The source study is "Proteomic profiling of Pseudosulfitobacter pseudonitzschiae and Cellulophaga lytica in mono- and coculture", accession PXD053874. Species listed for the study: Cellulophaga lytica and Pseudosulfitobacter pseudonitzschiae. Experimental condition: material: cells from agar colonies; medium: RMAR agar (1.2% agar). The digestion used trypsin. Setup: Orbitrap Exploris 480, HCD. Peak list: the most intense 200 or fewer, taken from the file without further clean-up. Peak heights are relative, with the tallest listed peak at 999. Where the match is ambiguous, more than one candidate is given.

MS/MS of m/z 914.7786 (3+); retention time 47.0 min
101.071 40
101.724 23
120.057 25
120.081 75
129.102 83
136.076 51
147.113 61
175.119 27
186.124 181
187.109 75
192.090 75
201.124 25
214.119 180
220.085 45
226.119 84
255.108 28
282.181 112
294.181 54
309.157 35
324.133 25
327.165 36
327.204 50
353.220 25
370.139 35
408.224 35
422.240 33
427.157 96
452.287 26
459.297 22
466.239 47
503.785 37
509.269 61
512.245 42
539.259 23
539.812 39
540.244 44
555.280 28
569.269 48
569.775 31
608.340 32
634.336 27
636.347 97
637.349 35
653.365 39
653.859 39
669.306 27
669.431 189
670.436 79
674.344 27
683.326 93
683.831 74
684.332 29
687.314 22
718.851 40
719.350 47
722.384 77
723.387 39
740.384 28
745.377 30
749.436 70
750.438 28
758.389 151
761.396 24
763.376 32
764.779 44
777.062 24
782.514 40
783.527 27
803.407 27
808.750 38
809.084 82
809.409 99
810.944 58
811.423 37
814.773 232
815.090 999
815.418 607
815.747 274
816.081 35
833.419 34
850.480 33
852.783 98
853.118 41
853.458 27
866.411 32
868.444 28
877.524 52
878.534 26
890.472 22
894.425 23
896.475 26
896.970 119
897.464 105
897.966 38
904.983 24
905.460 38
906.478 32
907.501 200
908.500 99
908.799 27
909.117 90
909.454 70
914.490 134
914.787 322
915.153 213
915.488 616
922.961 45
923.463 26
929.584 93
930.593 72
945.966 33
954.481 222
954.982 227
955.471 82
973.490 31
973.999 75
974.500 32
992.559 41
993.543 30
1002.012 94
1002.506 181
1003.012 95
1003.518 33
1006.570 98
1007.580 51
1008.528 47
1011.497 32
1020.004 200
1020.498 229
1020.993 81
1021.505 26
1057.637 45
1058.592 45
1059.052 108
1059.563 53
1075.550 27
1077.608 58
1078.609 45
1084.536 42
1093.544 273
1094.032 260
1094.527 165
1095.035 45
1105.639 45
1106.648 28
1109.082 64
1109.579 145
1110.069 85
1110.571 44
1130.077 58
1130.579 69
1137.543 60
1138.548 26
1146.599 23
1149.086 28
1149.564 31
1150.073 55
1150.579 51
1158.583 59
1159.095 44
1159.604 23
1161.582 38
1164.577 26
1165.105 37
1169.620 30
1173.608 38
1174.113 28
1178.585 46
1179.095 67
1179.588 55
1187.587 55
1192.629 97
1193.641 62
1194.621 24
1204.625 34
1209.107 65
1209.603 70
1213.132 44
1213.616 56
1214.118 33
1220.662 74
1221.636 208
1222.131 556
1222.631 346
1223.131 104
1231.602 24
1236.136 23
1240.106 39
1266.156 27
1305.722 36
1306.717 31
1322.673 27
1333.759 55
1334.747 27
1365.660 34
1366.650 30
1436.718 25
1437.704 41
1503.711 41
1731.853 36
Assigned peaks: y1 +R at 175.12 | y3 +YQ at 466.24 | y5 +GI at 636.35 | y6 +I at 749.44 | y7 +K at 877.52 | y8 +D at 992.56 | y9 +L at 1105.64 | y10 +D at 1220.66 | y11 +L at 1333.76 | y13 2+ +TW at 810.94 | y14 2+ +D at 868.44 | y15 2+ +G at 896.97 | y16 2+ +N[+0.9840] at 954.48 | y17 2+ +M at 1020.00 | y18 2+ +F at 1093.54 | y19 2+ +L at 1150.07 | y20 2+ +G at 1178.59 | y16-NH3 2+ at 945.97 | y17-NH3 2+ at 1011.50 | y18-H2O 2+ at 1084.54 | b4-H2O at 255.11 | b5-NH3 at 370.14 | b6-NH3 at 427.16 | b7-H2O at 539.26 | b7-NH3 at 540.24 | b8-NH3 at 687.31 | a2 at 101.07 | precursor-NH3 3+ at 909.12 | imm F at 120.08 | imm Y at 136.08 | y5 iso1 at 637.35 | y6 iso1 at 750.44 | y7 iso1 at 878.53 | y15 2+ iso1 at 897.46 | y15 2+ iso2 at 897.97 | precursor-NH3 3+ iso1 at 909.45 | y16 2+ iso1 at 954.98 | y17 2+ iso1 at 1020.50 | y17 2+ iso2 at 1020.99 | y9 iso1 at 1106.65 | y19 2+ iso1 at 1150.58 | y20 2+ iso1 at 1179.10 | y20 2+ iso2 at 1179.59
Sequences that fit:
* GASGNGLFMN[+0.9840]GDTWLDLDKIGIYQR, probability 99%
Modified residues: deamidation on N10
Molecular formula: C121H184N32O39S
Monoisotopic mass: 2741.3119 Da
Mass error: +0.7 ppm
Intensity explained: 20%
Bond coverage: 17 of 24
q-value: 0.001
Species: Cellulophaga lytica
Stretches of unproven order: G1-N5, T13-W14, G21-I22, Y23-Q24